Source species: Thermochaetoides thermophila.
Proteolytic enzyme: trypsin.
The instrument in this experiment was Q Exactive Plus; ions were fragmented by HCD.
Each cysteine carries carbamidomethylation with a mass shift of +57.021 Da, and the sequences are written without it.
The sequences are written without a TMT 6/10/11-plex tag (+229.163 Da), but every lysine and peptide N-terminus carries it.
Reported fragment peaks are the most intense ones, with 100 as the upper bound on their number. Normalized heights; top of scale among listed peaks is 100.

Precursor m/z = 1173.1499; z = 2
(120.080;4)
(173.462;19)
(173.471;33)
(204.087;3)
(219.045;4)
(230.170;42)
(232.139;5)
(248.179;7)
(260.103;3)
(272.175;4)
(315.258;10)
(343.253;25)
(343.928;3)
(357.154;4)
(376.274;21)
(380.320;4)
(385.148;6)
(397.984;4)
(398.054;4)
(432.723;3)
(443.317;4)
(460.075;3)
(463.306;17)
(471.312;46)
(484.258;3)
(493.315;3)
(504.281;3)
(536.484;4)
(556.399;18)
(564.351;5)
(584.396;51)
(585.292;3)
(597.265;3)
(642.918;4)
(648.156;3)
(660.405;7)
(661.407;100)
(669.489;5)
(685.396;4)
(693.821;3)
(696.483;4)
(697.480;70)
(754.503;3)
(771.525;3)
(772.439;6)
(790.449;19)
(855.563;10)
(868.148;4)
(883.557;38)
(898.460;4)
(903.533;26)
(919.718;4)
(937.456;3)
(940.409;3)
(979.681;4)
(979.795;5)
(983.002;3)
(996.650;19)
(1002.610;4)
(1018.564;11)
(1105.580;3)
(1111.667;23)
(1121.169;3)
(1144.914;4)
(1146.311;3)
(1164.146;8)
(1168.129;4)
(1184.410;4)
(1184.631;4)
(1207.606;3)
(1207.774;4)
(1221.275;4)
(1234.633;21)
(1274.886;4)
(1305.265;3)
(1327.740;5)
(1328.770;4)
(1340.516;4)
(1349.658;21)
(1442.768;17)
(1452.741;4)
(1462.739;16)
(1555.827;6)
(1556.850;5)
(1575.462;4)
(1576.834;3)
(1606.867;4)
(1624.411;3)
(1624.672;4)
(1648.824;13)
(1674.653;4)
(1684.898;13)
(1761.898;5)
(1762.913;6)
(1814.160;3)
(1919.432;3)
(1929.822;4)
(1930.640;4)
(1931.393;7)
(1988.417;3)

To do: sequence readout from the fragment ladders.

The 2+ precursor at m/z 1173.1499 corresponds to a neutral mass of 2344.285 Da.

With water plus a proton (19.018) as the starting point, the y ladder from the C-terminus reads:
y1 376.274: +357.256 = K(+229.16)
y2 463.306: +87.032 = S
y3 564.351: +101.045 = T
y4 661.407: +97.056 = P
y5 790.449: +129.042 = E
y6 903.533: +113.084 = L/I
y7 1018.564: +115.031 = D
y9 1234.633: +216.069 = a gap (could be D + T, or E + S, in either order)
y10 1349.658: +115.025 = D
y11 1462.739: +113.081 = L/I
y12 1648.824: +186.085 = W
y13 1761.898: +113.074 = L/I
Last y ion to whole peptide (MH+): 583.39 = a gap of unknown composition

Start at 1.007 (a proton) and follow the b series from the N-terminus:
b1 343.253: +342.246 = L/I with the terminal +229.16
b2 471.312: +128.059 = Q
b3 584.396: +113.084 = L/I
b4 697.480: +113.084 = L/I
b5 883.557: +186.077 = W
b6 996.650: +113.093 = L/I
b7 1111.667: +115.017 = D
b9 1327.740: +216.073 = a gap (could be D + T, or E + S, in either order)
b10 1442.768: +115.028 = D
b12 1684.898: +242.130 = a gap (could be E + L/I, in either order)

That gives LQLLWLD[216.073 Da]DLEPTSK; these steps do not settle the rest. L = Leu or Ile.

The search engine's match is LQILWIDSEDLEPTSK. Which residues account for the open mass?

Gap 216.073 -> SE (216.075)
Whole peptide: calculated 2344.293 Da, measured 2344.285.

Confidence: confident
Annotated peaks: {"376.274": "y1", "463.306": "y2", "564.351": "y3", "661.407": "y4", "790.449": "y5", "903.533": "y6", "1018.564": "y7", "1234.633": "y9", "1349.658": "y10", "1462.739": "y11", "1648.824": "y12", "1761.898": "y13", "343.253": "b1", "471.312": "b2", "584.396": "b3", "697.480": "b4", "883.557": "b5", "996.650": "b6", "1111.667": "b7", "1327.740": "b9", "1442.768": "b10", "1684.898": "b12", "772.439": "y5-H2O", "315.258": "a1", "443.317": "a2", "556.399": "a3", "669.489": "a4", "855.563": "a5", "1164.146": "precursor-H2O++", "230.170": "whole tag", "1762.913": "y13 13C"}